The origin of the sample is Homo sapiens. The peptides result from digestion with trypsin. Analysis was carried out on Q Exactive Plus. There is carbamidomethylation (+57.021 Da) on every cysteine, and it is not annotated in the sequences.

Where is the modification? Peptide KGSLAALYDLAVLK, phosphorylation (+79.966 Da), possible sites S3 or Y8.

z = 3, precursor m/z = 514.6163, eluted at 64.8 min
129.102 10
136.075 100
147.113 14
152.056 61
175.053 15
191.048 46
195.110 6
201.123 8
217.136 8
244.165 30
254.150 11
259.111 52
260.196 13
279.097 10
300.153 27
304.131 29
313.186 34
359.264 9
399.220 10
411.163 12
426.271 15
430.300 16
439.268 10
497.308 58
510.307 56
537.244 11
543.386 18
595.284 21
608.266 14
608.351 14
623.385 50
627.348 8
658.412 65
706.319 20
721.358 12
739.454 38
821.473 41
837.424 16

It is S3, and not Y8, that fits b5 at 537.244, b7 at 721.358 and y7 at 821.473. The modification is on S3: KGS[Phospho]LAALYDLAVLK.

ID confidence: high, 99%
Labelled peaks: 129.102 = y1-H2O, 136.075 = immonium Y, 147.113 = y1, 260.196 = y2, 279.097 = int YD, 300.153 = int DLA, 359.264 = y3, 399.220 = int DLAV, 430.300 = y4, 439.268 = b5-H3PO4, 510.307 = b6-H3PO4, 537.244 = b5, 543.386 = y5, 623.385 = b7-H3PO4, 658.412 = y6, 721.358 = b7, 821.473 = y7